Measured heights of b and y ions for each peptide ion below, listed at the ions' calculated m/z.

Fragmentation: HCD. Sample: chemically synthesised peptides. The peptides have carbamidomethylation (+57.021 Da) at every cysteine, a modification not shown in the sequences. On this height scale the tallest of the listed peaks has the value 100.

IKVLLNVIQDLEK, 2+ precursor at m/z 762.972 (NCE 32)
147.113;19 "y1"
242.186;81 "b2"
276.155;17 "y2"
341.255;79 "b3"
389.239;21 "y3"
454.339;34 "b4"
504.266;27 "y4"
567.423;19 "b5"
568.856;2 "b10^2+"
632.325;39 "y5"
681.466;6 "b6"
706.430;44 "y12^2+"
745.409;60 "y6"
780.534;14 "b7"
844.477;27 "y7"
893.618;5 "b8"
958.520;91 "y8"
1021.677;2 "b9"
1071.604;85 "y9"
1136.704;9 "b10"
1184.688;94 "y10"
1249.788;2 "b11"
1283.757;100 "y11"
1378.830;4 "b12"
1411.852;2 "y12"

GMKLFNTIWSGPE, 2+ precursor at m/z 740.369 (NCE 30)
189.069;1 "b2"
245.113;100 "y2"
302.135;38 "y3"
317.164;2 "b3"
389.167;18 "y4"
430.248;8 "b4"
575.246;20 "y5"
577.317;6 "b5"
688.330;2 "y6"
691.360;2 "b6"
792.407;5 "b7"
905.491;9 "b8"
1091.571;4 "b9"
1178.603;4 "b10"
1235.624;4 "b11"

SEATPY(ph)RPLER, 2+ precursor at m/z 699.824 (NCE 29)
175.119;50 "y1"
217.082;31 "b2"
288.119;32 "b3"
304.162;31 "y2"
389.167;18 "b4"
505.745;74 "y7^2+"
514.298;17 "y4"
548.247;2 "b9^2+"
556.268;32 "y8^2+"
591.787;100 "y9^2+"
656.308;9 "y10^2+"
885.350;9 "b7"
1010.482;68 "y7"
1095.487;29 "b9"
1111.530;7 "y8"
1182.567;9 "y9"
1224.530;39 "b10"

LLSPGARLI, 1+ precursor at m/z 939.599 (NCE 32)
227.175;6 "b2"
314.207;5 "b3"
401.287;6 "y3"
472.324;3 "y4"
539.319;7 "b6"
626.398;29 "y6"
695.420;44 "b7"
713.430;14 "y7"
808.504;13 "b8"
826.515;100 "y8"

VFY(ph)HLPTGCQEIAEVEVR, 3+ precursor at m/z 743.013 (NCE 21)
175.119;5 "y1"
247.144;2 "b2"
274.187;6 "y2"
403.230;8 "y3"
408.235;1 "y7^2+"
469.712;1 "b7^2+"
502.298;14 "y4"
536.785;6 "y9^2+"
578.238;7 "b9^2+"
616.801;4 "y10^2+"
627.233;1 "b4"
631.341;26 "y5"
642.268;29 "b10^2+"
645.311;2 "y11^2+"
702.378;78 "y6"
706.789;100 "b11^2+"
740.317;12 "b5"
744.362;18 "y13^2+"
763.331;67 "b12^2+"
798.849;23 "b13^2+"
800.904;2 "y14^2+"
815.462;35 "y7"
863.371;20 "b14^2+"
912.905;7 "b15^2+"
938.417;5 "b7"
944.505;18 "y8"
977.426;7 "b16^2+"
990.948;8 "y16^2+"
1064.482;2 "y17^2+"
1072.563;6 "y9"
1155.469;8 "b9"
1283.528;2 "b10"
1289.615;2 "y11"
1412.570;2 "b11"

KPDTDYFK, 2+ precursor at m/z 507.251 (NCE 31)
147.113;22 "y1"
226.155;7 "b2"
294.181;13 "y2"
341.182;3 "b3"
434.198;2 "b7^2+"
443.203;18 "y7^2+"
457.245;19 "y3"
557.257;13 "b5"
572.271;3 "y4"
673.319;17 "y5"
720.320;16 "b6"
788.346;21 "y6"
867.388;17 "b7"
885.399;100 "y7"

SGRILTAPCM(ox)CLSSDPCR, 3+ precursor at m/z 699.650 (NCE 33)
175.119;11 "y1"
274.118;1 "y4^2+"
301.162;5 "b3"
335.150;1 "y2"
350.211;2 "b7^2+"
398.737;3 "b8^2+"
414.246;3 "b4"
432.202;100 "y3"
478.753;2 "b9^2+"
527.330;9 "b5"
547.229;4 "y4"
552.270;2 "b10^2+"
628.378;16 "b6"
632.286;1 "b11^2+"
634.261;12 "y5"
651.241;2 "y10^2+"
699.415;80 "b7"
699.767;6 "y11^2+"
721.293;49 "y6"
796.468;2 "b8"
834.377;17 "y7"
956.498;8 "b9"
994.408;17 "y8"
1103.534;4 "b10"
1141.443;3 "y9"
1301.474;1 "y10"

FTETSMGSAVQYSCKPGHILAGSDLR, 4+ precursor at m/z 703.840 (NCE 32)
175.119;16 "y1"
249.123;33 "b2"
288.203;100 "y2"
378.166;4 "b3"
479.214;5 "b4"
490.262;2 "y4"
491.277;2 "y9^2+"
547.283;21 "y5"
558.619;2 "y15^3+"
566.246;2 "b5"
568.315;13 "y11^2+"
601.305;3 "y16^3+"
618.321;28 "y6"
632.362;9 "y12^2+"
634.328;3 "y17^3+"
658.007;3 "y18^3+"
687.018;4 "y19^3+"
706.025;10 "y20^3+"
712.377;14 "y13^2+"
731.405;47 "y7"
749.705;11 "y21^3+"
755.893;47 "y14^2+"
778.716;8 "y22^3+"
812.398;8 "y23^3+"
837.425;65 "y15^2+"
844.489;14 "y8"
855.413;4 "y24^3+"
889.095;2 "y25^3+"
901.454;47 "y16^2+"
912.377;3 "b9"
950.989;32 "y17^2+"
986.507;14 "y18^2+"
1030.023;13 "y19^2+"
1058.534;35 "y20^2+"
1124.054;9 "y21^2+"
1135.622;46 "y11"
1139.504;2 "b11"
1167.570;8 "y22^2+"
1218.094;3 "y23^2+"
1263.717;2 "y12"
1423.747;4 "y13"
1510.779;2 "y14"

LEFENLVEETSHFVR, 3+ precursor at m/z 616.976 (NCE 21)
243.134;33 "b2"
390.202;3 "b3"
502.743;3 "y8^2+"
519.245;2 "b4"
552.278;7 "y9^2+"
608.820;3 "y10^2+"
665.841;11 "y11^2+"
730.362;14 "y12^2+"
746.394;2 "y6"
803.897;100 "y13^2+"
868.418;14 "y14^2+"
1004.480;2 "y8"
1103.548;1 "y9"

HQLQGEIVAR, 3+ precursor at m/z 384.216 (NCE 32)
173.116;2 "y3^2+"
175.119;64 "y1"
229.658;2 "y4^2+"
246.156;46 "y2"
254.137;4 "b4^2+"
266.125;68 "b2"
282.648;3 "b5^2+"
345.224;100 "y3"
379.209;36 "b3"
458.309;73 "y4"
507.267;12 "b4"
564.289;17 "b5"
587.351;10 "y5"
644.373;31 "y6"
693.331;20 "b6"
806.416;4 "b7"

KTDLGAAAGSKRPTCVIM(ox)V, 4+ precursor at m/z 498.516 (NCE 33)
118.086;55 "y1"
173.092;4 "b3^2+"
230.150;4 "b2"
258.145;4 "b5^2+"
265.122;22 "y2"
293.663;6 "b6^2+"
329.182;9 "b7^2+"
334.186;3 "b11^3+"
345.177;11 "b3"
364.701;6 "b8^2+"
378.206;1 "y3"
393.211;2 "b9^2+"
452.253;3 "b14^3+"
458.261;6 "b4"
496.257;8 "y8^2+"
500.775;11 "b11^2+"
505.596;34 "b15^3+"
515.282;22 "b5"
538.619;100 "b16^3+"
576.314;31 "b17^3+"
586.320;45 "b6"
625.326;4 "b18^3+"
627.352;2 "b13^2+"
657.357;30 "b7"
667.850;2 "y12^2+"
677.875;4 "b14^2+"
728.394;4 "b8"
757.891;14 "b15^2+"
785.415;5 "b9"
807.425;51 "b16^2+"
863.967;7 "b17^2+"
881.453;2 "y17^2+"
1000.542;2 "b11"

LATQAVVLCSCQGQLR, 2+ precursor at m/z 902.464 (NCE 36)
175.119;20 "y1"
185.128;19 "b2"
286.176;7 "b3"
288.203;7 "y2"
414.235;7 "b4"
416.262;2 "y3"
473.283;10 "y4"
485.272;14 "b5"
584.340;10 "b6"
601.342;7 "y5"
683.409;3 "b7"
761.372;13 "y6"
848.404;32 "y7"
1008.435;73 "y8"
1121.519;98 "y9"
1203.586;4 "b11"
1220.587;100 "y10"
1319.656;44 "y11"
1390.693;26 "y12"
1518.752;2 "y13"

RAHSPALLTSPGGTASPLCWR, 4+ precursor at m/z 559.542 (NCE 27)
175.119;3 "y1"
226.622;2 "b4^2+"
261.118;1 "y3^2+"
310.667;24 "b6^2+"
361.198;3 "y2"
365.204;5 "b3"
366.187;63 "y5^2+"
367.209;38 "b7^2+"
396.888;2 "b12^3+"
409.703;22 "y6^2+"
415.895;3 "b13^3+"
423.751;29 "b8^2+"
449.577;7 "b14^3+"
452.236;12 "b4"
473.256;2 "b15^3+"
474.275;12 "b9^2+"
502.267;3 "b16^3+"
517.791;14 "b10^2+"
521.229;18 "y3"
594.828;7 "b12^2+"
601.293;14 "y11^2+"
620.326;12 "b6"
623.339;14 "b13^2+"
634.313;14 "y4"
644.809;3 "y12^2+"
673.862;20 "b14^2+"
709.381;13 "b15^2+"
731.366;100 "y5"
733.410;17 "b7"
752.897;5 "b16^2+"
818.398;51 "y6"
846.494;10 "b8"
889.435;15 "y7"
947.542;5 "b9"
990.483;1 "y8"
1034.574;14 "b10"
1104.526;2 "y10"

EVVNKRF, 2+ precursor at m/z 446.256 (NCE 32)
229.118;19 "b2"
282.666;10 "y4^2+"
322.187;11 "y2"
332.200;21 "y5^2+"
363.716;21 "b6^2+"
381.735;8 "y6^2+"
450.282;23 "y3"
564.325;87 "y4"
663.394;100 "y5"
726.426;2 "b6"
762.462;5 "y6"